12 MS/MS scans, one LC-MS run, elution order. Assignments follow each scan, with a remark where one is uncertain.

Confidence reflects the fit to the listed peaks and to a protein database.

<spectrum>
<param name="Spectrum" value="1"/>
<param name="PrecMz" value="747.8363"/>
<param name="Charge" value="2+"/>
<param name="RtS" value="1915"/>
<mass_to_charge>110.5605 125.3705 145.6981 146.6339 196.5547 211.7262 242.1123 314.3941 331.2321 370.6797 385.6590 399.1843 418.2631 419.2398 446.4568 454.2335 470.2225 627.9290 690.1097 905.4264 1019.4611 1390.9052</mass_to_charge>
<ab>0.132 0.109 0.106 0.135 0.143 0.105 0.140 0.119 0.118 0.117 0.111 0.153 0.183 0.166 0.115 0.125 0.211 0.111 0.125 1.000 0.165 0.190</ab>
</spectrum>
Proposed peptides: {"GTTESNPQTC[Carbamidomethyl]PFR": "90%"}
Theoretical neutral mass: 1493.6569 Da
Interpreted peaks: y3 at 419.24, y7 at 905.43, y8 at 1019.46, b3-H2O at 242.11

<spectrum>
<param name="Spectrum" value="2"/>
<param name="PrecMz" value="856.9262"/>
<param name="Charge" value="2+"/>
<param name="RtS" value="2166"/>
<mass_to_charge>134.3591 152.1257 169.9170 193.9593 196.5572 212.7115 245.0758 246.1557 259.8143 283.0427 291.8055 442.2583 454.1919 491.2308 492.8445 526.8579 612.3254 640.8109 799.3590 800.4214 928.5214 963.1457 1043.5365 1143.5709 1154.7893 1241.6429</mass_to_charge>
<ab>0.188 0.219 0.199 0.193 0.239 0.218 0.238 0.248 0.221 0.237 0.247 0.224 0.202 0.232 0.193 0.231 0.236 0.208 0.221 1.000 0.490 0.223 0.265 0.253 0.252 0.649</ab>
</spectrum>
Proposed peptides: {"EDINPTDKPSIQEAR": "90%"}
Theoretical neutral mass: 1711.8377 Da
Interpreted peaks: y2 at 246.16, y7 at 800.42, y8 at 928.52, y9 at 1043.54, y11 at 1241.64, b2 at 245.08, y11-H2O^2+ at 612.33, b4-H2O at 454.19

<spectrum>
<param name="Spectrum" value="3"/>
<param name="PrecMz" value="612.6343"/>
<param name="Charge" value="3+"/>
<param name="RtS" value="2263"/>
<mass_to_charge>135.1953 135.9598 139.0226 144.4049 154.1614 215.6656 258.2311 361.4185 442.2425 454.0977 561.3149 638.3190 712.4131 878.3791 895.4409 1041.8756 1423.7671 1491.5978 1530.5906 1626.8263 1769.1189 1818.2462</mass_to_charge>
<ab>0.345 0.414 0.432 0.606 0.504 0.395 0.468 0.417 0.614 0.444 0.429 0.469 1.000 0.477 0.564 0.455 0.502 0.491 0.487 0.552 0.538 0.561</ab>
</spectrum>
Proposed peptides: {"REYWENVM[Oxidation]PASGRPK": "60%"}
Interpreted peaks: y7 at 712.41, b6 at 878.38

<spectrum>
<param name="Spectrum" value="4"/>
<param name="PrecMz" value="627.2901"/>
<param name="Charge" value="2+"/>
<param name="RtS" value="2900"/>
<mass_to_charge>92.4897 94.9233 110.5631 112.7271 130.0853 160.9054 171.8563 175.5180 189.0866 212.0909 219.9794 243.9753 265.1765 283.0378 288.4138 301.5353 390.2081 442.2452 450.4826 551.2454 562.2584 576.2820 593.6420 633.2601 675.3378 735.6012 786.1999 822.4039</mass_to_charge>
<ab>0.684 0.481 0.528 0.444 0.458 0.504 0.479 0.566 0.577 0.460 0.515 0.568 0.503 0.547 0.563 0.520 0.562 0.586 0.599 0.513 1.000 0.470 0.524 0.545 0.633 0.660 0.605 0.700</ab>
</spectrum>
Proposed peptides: {"DTNTFIGDSAGR": "90%"}
Theoretical neutral mass: 1252.5684 Da
Interpreted peaks: y4 at 390.21, y6 at 562.26, y7 at 675.34, y8 at 822.40, a2 at 189.09

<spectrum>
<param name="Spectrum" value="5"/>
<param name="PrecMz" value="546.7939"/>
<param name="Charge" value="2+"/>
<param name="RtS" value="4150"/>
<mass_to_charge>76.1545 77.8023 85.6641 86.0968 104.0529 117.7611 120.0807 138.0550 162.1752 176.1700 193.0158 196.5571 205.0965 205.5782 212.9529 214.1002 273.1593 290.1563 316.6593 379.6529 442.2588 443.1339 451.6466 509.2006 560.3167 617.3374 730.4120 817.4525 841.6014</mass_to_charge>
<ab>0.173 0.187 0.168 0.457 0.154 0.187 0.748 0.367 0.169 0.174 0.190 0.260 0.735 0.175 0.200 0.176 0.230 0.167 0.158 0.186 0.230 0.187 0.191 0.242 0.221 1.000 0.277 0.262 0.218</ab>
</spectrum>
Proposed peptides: {"FGASLGALSGGR": "90%"}
Theoretical neutral mass: 1091.5724 Da
Interpreted peaks: y6 at 560.32, y7 at 617.34, y8 at 730.41, y9 at 817.45, b2 at 205.10, L/I immonium at 86.10, F immonium at 120.08

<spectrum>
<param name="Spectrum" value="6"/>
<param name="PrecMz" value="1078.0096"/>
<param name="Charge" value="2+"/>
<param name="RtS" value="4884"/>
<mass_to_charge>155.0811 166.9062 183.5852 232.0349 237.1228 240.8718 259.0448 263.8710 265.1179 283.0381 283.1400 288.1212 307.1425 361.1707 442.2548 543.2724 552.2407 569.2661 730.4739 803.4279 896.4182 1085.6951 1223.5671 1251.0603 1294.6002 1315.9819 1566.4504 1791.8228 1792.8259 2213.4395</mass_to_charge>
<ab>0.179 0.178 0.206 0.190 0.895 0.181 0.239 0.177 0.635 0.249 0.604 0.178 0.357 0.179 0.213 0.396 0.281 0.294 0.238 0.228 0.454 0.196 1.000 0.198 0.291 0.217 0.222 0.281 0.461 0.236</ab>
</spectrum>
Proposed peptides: {"TYVPGQSQAPC[Carbamidomethyl]YFIHVC[Carbamidomethyl]K": "90%"}
Theoretical neutral mass: 2154.0027 Da
Interpreted peaks: y2 at 307.14, y4 at 543.27, y6 at 803.43, y9 at 1223.57, y10 at 1294.60, y15 at 1791.82, y15^2+ at 896.42, b2 at 265.12, a2 at 237.12, int PG at 155.08, int PGQ at 283.14, int PGQSQA at 569.27, y15 M+1 at 1792.83

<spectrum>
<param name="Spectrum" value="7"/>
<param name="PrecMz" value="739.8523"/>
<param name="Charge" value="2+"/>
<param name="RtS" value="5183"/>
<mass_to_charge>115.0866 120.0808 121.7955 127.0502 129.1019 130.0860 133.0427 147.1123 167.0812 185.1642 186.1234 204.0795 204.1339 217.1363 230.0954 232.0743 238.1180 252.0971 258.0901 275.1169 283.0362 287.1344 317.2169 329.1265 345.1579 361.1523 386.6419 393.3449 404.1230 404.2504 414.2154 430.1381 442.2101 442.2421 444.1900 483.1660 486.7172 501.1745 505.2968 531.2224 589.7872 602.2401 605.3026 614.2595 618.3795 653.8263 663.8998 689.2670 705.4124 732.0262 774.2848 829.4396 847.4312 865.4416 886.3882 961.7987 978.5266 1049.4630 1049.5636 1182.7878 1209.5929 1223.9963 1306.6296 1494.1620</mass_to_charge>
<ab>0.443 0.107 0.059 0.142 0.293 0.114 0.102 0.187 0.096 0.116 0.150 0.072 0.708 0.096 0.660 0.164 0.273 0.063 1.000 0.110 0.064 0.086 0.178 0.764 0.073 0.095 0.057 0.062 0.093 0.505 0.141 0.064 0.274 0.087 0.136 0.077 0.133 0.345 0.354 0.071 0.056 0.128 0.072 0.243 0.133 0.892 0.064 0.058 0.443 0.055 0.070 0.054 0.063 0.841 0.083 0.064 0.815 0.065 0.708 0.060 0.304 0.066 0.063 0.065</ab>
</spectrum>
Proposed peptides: {"GDPC[Carbamidomethyl]ALC[Carbamidomethyl]SLTSIGK": "99%"}
Theoretical neutral mass: 1477.6905 Da
Interpreted peaks: y1 at 147.11, y2 at 204.13, y3 at 317.22, y4 at 404.25, y5 at 505.30, y6 at 618.38, y7 at 705.41, y8 at 865.44, y9 at 978.53, y10 at 1049.56, y11 at 1209.59, y11^2+ at 605.30, y12^2+ at 653.83, b4 at 430.14, b5 at 501.17, b6 at 614.26, b7 at 774.28, y1-H2O at 129.10, y1-NH3 at 130.09, y2-H2O at 186.12, y8-H2O at 847.43, b3-H2O at 252.10, b5-H2O at 483.17, int C[Carbamidomethyl]A-CO at 204.08, int PC[Carbamidomethyl]-CO at 230.10, int C[Carbamidomethyl]A at 232.07, int PC[Carbamidomethyl] at 258.09, int PC[Carbamidomethyl]A at 329.13, int C[Carbamidomethyl]AL at 345.16, int LC[Carbamidomethyl]S at 361.15, int PC[Carbamidomethyl]AL at 442.21, int PC[Carbamidomethyl]ALC[Carbamidomethyl] at 602.24, C(cam) immonium at 133.04

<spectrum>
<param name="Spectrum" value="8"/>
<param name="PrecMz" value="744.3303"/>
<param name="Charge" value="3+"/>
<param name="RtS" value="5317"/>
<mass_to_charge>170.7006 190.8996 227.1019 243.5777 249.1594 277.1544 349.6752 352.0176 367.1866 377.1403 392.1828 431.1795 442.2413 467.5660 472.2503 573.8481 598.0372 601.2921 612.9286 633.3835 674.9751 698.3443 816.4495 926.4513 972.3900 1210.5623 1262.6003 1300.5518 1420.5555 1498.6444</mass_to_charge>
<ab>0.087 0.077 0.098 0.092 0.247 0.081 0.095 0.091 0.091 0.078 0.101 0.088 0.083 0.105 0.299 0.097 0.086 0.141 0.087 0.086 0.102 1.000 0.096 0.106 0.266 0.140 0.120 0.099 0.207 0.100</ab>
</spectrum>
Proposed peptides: {"KDDGTYYEFGEDIPEAPER": "90%"}
Theoretical neutral mass: 2229.9702 Da
Interpreted peaks: y4 at 472.25, y5 at 601.29, y6 at 698.34, y6^2+ at 349.68, y8 at 926.45, b8 at 972.39, b12 at 1420.56, b2-NH3 at 227.10

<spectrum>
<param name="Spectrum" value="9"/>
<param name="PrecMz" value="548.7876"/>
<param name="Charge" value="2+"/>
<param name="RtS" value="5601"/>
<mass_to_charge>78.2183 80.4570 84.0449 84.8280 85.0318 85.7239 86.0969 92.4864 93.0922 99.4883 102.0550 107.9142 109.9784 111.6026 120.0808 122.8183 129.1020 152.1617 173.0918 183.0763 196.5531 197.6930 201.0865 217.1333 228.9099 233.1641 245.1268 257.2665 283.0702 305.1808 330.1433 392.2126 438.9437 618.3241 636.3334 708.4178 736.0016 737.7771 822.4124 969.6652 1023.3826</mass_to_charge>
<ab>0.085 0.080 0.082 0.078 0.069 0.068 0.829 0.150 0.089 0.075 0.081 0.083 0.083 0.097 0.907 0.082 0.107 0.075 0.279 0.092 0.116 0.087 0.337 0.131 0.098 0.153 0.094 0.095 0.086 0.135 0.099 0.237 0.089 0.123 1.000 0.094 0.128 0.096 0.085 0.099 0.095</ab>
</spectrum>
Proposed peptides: {"EAFLPFSTGK": "90%"}
Theoretical neutral mass: 1095.5601 Da
Interpreted peaks: y3 at 305.18, y4 at 392.21, y6 at 636.33, b2 at 201.09, y1-H2O at 129.10, y6-H2O at 618.32, b2-H2O at 183.08, b3-H2O at 330.14, a1 at 102.06, a2 at 173.09, int PF-CO at 217.13, int PF at 245.13, E-H2O immonium at 84.04, L/I immonium at 86.10, F immonium at 120.08

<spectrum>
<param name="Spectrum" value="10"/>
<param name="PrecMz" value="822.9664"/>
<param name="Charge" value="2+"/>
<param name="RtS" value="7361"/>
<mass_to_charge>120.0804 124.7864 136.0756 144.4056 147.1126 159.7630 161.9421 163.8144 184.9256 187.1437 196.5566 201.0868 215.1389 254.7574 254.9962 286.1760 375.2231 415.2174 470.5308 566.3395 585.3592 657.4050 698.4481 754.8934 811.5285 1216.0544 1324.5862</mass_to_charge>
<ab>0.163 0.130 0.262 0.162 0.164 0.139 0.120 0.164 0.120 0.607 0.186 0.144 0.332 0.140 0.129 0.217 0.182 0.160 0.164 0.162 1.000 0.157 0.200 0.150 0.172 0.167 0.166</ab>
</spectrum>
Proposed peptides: {"TLAEYQQLIPLVEK": "99%"}
Theoretical neutral mass: 1643.9134 Da
Interpreted peaks: y1 at 147.11, y3 at 375.22, y5 at 585.36, y6 at 698.45, y7 at 811.53, b2 at 215.14, b3 at 286.18, b4 at 415.22, a2 at 187.14, int AE at 201.09, Y immonium at 136.08

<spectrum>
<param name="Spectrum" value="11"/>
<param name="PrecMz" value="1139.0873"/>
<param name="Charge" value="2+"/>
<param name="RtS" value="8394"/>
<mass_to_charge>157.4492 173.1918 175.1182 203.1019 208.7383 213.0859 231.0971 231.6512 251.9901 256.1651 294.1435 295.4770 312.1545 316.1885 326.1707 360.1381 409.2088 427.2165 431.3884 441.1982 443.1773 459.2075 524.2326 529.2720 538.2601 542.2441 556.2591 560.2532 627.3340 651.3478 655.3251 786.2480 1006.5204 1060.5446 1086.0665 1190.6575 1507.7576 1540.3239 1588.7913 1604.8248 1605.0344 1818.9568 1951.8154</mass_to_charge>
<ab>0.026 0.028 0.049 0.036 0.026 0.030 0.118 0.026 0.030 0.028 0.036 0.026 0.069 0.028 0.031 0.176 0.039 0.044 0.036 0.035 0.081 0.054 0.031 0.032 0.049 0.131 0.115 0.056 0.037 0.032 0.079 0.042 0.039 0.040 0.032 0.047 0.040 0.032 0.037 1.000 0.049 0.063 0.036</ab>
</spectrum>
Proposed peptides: {"TEEVTIPSTELAQQVIEYAR": "99%"}
Theoretical neutral mass: 2276.1536 Da
Interpreted peaks: y1 at 175.12, y4 at 538.26, y5 at 651.35, y8 at 1006.52, y10 at 1190.66, y13 at 1507.76, y14 at 1604.82, y16 at 1818.96, b2 at 231.10, b3 at 360.14, b4 at 459.21, b5 at 560.25, y9-NH3 at 1060.54, b2-H2O at 213.09, b4-H2O at 441.20, b5-H2O at 542.24, b6-H2O at 655.33, a2 at 203.10

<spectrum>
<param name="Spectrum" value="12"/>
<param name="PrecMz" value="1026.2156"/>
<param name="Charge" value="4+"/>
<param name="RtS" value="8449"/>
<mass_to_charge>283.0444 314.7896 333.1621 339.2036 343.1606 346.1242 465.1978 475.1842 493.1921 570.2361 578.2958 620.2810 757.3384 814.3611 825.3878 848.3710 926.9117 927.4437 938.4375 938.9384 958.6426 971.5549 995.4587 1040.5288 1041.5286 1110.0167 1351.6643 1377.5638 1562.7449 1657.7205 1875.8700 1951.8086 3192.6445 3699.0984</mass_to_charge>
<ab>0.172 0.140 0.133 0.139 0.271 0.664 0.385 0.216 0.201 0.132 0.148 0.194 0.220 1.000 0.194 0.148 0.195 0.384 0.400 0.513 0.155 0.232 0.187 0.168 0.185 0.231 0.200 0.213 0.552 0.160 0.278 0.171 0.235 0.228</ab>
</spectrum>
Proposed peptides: {"TEDFPSGSGGSNSATVYNIDINPESPDFYLIGHC[Carbamidomethyl]IDGR": "90%"}
Theoretical neutral mass: 4100.8334 Da
Interpreted peaks: y5 at 620.28, y6 at 757.34, y7 at 814.36, y8 at 927.44, y9 at 1040.53, y13 at 1562.74, y14^2+ at 825.39, y16 at 1875.87, y16^2+ at 938.44, y17^2+ at 995.46, b3 at 346.12, b4 at 493.19, b4-H2O at 475.18, b15-H2O at 1377.56, a4 at 465.20, int NID at 343.16, y16^2+ M+1 at 938.94, y9 M+1 at 1041.53

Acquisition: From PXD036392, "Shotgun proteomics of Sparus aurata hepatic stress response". Source organism: Sparus aurata. Liver proteins extracted in urea/thiourea/CHAPS, cleaned up, SP3 digestion with Trypsin/LysC; 500 ng peptides on nanoLC (50 cm C18 EASY-Spray) coupled to Q Exactive, positive-mode DDA top-10 HCD, label-free. The sample: material: liver; trial: hypoxia; time: 48 h. Protease for the digest: trypsin. Tandem mass spectra were obtained on Q Exactive.